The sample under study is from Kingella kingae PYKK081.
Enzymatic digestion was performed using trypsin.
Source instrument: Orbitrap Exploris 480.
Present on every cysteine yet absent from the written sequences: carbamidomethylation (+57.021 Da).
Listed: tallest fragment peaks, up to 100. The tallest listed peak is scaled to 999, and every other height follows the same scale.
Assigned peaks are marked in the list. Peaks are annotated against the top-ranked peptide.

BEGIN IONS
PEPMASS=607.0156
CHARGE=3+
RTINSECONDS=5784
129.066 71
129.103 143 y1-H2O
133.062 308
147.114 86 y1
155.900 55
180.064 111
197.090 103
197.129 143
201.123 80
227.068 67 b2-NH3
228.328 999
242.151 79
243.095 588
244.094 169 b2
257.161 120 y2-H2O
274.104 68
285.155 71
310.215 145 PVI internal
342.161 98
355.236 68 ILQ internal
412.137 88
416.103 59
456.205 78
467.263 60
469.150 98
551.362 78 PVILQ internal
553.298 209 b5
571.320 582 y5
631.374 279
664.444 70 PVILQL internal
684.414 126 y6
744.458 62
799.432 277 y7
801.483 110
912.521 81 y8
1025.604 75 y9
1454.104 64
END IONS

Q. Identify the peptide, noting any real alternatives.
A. DQPVILQLLDLPQAQK
Confidence: near certain, 99%